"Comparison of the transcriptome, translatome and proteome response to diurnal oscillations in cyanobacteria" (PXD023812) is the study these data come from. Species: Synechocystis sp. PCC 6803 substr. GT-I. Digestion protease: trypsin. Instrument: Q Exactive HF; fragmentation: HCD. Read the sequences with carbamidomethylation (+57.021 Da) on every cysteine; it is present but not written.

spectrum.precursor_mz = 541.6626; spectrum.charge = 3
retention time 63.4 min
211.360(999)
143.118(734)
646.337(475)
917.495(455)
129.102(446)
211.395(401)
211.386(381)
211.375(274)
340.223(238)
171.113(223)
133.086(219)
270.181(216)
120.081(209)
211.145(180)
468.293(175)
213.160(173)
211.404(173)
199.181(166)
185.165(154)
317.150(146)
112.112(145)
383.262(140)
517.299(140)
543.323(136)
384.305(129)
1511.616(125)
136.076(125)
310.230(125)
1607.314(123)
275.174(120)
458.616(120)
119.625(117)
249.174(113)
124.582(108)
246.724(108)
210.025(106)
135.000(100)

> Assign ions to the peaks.
y1-H2O at 129.10, a2 at 143.12, b2 at 171.11, b3 at 270.18, y2 at 275.17, b4 at 383.26, y4 at 517.30, y5 at 646.34, y8 at 917.50

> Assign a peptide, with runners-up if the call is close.
GIVIIPLSAIELEQK
ID confidence: 0.99

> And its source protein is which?
Circadian clock protein KaiC3 (kaiC3, P74503), residues 235 to 249.